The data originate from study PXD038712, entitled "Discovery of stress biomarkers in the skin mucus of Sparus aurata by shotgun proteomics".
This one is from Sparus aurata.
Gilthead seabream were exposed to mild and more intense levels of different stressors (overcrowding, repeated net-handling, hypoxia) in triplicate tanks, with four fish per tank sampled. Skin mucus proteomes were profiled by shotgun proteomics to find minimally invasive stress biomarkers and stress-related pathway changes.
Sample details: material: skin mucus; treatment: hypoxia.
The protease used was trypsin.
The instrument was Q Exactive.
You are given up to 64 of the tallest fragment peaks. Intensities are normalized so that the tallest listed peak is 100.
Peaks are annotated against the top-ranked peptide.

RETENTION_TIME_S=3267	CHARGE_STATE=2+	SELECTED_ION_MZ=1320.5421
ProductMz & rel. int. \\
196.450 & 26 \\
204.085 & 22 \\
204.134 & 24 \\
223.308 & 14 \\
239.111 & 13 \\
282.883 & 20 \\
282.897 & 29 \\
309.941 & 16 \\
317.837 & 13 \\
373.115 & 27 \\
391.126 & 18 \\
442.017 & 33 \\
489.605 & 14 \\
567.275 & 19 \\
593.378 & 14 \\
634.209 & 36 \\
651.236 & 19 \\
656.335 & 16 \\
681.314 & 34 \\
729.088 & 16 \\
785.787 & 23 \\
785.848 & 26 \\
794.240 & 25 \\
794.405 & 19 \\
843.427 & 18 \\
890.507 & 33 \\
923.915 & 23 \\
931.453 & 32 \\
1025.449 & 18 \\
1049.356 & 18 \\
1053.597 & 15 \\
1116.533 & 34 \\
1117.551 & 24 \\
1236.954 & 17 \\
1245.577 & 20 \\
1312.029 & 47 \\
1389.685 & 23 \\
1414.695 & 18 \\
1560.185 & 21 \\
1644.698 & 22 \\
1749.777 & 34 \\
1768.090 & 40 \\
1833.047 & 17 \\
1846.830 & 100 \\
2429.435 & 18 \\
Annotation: y(2) 204.134 | b(3)-H2O 373.115 | b(3) 391.126 | y(5) 567.275 | b(5) 634.209 | y(6) 681.314 | b(6) 794.240 | y(7) 794.405 | y(18)^2 923.915 | y(8) 931.453 | b(9) 1049.356 | y(11) 1116.533 | y(12) 1245.577 | parent-NH3^2 1312.029 | y(17) 1749.777 | y(18) 1846.830
Likeliest peptide: C[Carbamidomethyl]TEENC[Carbamidomethyl]PGTC[Carbamidomethyl]SVEGGAHINTFDGK
ID confidence: 0.99
Modified residues: carbamidomethylation on C1, carbamidomethylation on C6 and carbamidomethylation on C10
Elemental formula: C105H162N32O42S3
Backbone bonds with an ion: 12 of 23
Measured neutral mass: 2639.070 Da